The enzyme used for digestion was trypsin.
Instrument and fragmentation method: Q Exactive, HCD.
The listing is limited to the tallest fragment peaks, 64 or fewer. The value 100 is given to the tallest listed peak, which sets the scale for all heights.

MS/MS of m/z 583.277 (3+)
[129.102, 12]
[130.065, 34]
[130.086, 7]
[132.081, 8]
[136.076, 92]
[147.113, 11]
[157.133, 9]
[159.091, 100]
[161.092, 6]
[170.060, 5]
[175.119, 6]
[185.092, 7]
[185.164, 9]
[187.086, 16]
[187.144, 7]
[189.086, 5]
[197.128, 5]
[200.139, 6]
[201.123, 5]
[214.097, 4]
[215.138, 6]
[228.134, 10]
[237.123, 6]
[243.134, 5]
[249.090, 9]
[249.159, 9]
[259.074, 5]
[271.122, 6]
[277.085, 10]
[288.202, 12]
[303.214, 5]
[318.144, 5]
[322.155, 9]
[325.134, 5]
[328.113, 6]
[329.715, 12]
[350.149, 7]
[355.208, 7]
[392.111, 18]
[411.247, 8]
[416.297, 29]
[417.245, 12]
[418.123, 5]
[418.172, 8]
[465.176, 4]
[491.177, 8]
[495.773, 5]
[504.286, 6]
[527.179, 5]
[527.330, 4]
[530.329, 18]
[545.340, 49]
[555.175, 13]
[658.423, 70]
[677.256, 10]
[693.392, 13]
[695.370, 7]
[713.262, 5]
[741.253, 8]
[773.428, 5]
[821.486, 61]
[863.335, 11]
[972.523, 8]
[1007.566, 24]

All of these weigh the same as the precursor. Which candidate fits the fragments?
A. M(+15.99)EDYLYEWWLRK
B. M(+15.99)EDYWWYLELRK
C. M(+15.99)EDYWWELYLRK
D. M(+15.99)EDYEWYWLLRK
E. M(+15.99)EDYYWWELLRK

The answer is B, M(+15.99)EDYWWYLELRK. b and y ions matched to peaks: 6 for A, 14 for B, 11 for C, 6 for D and 8 for E.

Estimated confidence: secure, 99%
Marked peaks:
m/z 147.113: y1
m/z 303.214: y2
m/z 416.297: y3
m/z 545.340: y4
m/z 658.423: y5
m/z 329.715: y5++
m/z 821.486: y6
m/z 411.247: y6++
m/z 1007.566: y7
m/z 504.286: y7++
m/z 277.085: b2
m/z 392.111: b3
m/z 555.175: b4
m/z 741.253: b5
m/z 129.102: y1-H2O
m/z 130.086: y1-NH3
m/z 200.139: y3-NH3++
m/z 527.330: y4-H2O
m/z 495.773: y7-NH3++
m/z 259.074: b2-H2O
m/z 328.113: b3-CH4SO
m/z 491.177: b4-CH4SO
m/z 677.256: b5-CH4SO
m/z 863.335: b6-CH4SO
m/z 249.090: a2
m/z 527.179: a4
m/z 713.262: a5
m/z 215.138: internal-LE-CO
m/z 243.134: internal-LE
m/z 322.155: internal-YW-CO
m/z 350.149: internal-YW
m/z 465.176: internal-DYW
m/z 136.076: imm(Y)
m/z 159.091: imm(W)